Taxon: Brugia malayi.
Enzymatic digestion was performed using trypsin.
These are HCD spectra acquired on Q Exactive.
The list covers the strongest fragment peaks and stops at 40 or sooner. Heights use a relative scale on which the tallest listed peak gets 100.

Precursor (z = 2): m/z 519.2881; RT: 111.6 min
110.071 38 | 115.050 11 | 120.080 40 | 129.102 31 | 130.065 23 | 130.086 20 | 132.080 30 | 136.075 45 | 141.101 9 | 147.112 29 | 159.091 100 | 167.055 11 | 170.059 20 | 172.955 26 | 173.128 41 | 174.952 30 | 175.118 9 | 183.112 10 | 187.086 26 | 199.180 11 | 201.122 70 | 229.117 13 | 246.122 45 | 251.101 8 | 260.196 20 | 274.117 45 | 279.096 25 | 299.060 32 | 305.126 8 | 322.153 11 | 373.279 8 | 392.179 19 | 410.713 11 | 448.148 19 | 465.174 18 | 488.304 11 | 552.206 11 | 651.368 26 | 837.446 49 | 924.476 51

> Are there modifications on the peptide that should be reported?
No reportable modification.

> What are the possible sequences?
1) ISWYDLIK, 99%

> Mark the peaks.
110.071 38 [n/a] | 115.050 11 [n/a] | 120.080 40 [n/a] | 129.102 31 [y1-H2O+] | 130.065 23 [n/a] | 130.086 20 [y1-NH3+] | 132.080 30 [n/a] | 136.075 45 [imm Y] | 141.101 9 [n/a] | 147.112 29 [y1+] | 159.091 100 [imm W] | 167.055 11 [n/a] | 170.059 20 [n/a] | 172.955 26 [n/a] | 173.128 41 [a2+] | 174.952 30 [n/a] | 175.118 9 [n/a] | 183.112 10 [b2-H2O+] | 187.086 26 [n/a] | 199.180 11 [n/a] | 201.122 70 [b2+] | 229.117 13 [internal DL] | 246.122 45 [internal SW-CO] | 251.101 8 [internal YD-CO] | 260.196 20 [y2+] | 274.117 45 [internal SW] | 279.096 25 [internal YD] | 299.060 32 [n/a] | 305.126 8 [n/a] | 322.153 11 [n/a] | 373.279 8 [y3+] | 392.179 19 [internal YDL] | 410.713 11 [y6-NH3++] | 448.148 19 [n/a] | 465.174 18 [internal WYD] | 488.304 11 [y4+] | 552.206 11 [internal SWYD] | 651.368 26 [y5+] | 837.446 49 [y6+] | 924.476 51 [y7+]

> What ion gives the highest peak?
m/z 159.091 is due to imm W, that is, the immonium ion of tryptophan.

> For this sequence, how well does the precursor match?
m/z calculated: 519.2869. Resulting error: +2.2 ppm.

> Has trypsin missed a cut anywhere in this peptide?
Count: 0.

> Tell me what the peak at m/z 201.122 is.
m/z 201.122 corresponds to b2+, i.e. the first 2 residues (IS), charge 1+.